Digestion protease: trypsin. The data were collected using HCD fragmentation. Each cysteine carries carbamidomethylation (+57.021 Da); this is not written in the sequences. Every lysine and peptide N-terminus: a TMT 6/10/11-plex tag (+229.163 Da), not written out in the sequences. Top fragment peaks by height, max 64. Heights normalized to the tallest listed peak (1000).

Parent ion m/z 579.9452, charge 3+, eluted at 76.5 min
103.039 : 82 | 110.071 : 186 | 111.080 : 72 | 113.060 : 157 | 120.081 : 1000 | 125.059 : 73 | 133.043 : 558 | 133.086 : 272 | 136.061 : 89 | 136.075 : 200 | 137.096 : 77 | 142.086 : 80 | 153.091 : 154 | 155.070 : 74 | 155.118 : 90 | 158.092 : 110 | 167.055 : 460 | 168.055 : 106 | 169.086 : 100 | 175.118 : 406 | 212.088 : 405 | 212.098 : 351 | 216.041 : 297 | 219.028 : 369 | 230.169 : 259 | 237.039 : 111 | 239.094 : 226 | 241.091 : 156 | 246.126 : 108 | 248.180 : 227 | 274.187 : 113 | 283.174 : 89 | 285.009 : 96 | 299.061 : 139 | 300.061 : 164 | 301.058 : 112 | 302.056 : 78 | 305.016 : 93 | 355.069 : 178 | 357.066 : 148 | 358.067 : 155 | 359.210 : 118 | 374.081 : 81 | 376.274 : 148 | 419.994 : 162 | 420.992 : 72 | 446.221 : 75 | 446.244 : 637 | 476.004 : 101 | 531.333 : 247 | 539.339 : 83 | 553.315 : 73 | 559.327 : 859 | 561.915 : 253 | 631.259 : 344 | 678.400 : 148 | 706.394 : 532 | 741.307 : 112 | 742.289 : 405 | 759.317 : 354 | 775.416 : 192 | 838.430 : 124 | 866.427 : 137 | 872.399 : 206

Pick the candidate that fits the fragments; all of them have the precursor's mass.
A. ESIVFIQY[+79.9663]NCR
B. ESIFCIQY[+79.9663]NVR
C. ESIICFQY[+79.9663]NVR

B, namely ESIFCIQY[+79.9663]NVR.

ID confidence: very high
Annotated peaks: 175.118 y1, 274.187 y2, 631.259 y4, 759.317 y5, 872.399 y6, 359.210 b1, 446.244 b2, 559.327 b3, 706.394 b4, 866.427 b5, 158.092 y1-NH3, 742.289 y5-NH3, 531.333 a3, 678.400 a4, 838.430 a5, 120.081 imm(F), 133.043 imm(C(cam)), 136.075 imm(Y), 216.041 imm(Y(ph)), 230.169 whole tag